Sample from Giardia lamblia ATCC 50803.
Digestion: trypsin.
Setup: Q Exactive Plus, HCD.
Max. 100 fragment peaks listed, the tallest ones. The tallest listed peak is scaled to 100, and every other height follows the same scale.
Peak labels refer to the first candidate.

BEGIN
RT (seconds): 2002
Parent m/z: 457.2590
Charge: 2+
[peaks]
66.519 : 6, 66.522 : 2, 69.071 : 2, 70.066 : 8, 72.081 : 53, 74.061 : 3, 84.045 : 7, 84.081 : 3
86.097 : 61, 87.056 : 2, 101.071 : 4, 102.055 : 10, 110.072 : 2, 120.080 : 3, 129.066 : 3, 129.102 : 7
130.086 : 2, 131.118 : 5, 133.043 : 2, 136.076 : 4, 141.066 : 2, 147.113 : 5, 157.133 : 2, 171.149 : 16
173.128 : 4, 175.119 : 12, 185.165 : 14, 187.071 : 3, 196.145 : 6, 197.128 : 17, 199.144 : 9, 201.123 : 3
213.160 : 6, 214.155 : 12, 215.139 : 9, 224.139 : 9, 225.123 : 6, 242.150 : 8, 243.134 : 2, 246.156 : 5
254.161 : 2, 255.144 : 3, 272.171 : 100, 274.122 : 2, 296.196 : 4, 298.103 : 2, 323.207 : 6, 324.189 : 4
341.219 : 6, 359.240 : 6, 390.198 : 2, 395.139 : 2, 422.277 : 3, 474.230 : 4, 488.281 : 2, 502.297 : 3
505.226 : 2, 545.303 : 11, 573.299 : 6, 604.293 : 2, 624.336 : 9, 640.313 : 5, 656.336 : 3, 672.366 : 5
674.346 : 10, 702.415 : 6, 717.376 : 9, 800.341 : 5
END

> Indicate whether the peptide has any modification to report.
No, none.

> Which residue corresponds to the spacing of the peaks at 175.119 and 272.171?
The gap amounts to 97.052; the matching residue is proline (P) at residue mass 97.053.

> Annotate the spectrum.
y1 = 175.119 | y2 = 272.171 | y4 = 474.230 | y5 = 573.299 | y6 = 672.366 | b2 = 242.150 | b3 = 341.219 | y2-H2O = 254.161 | y2-NH3 = 255.144 | b2-H2O = 224.139 | b2-NH3 = 225.123 | b3-H2O = 323.207 | b3-NH3 = 324.189 | b4-H2O = 422.277 | b6-H2O = 624.336 | a1 = 101.071 | a2 = 214.155 | int. VV-CO = 171.149 | int. LV-CO = 185.165 | int. VV = 199.144 | int. LV = 213.160 | P immonium = 70.066 | V immonium = 72.081 | Q-NH3 immonium = 84.045 | L/I immonium = 86.097

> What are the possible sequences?
QLVVSDPR (confident, 99%)

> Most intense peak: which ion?
The identity of the m/z 272.171 peak is y2: the last 2 residues (PR), charge 1+.

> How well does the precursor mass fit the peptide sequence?
Calculated m/z 457.2587 implies an error of +0.6 ppm.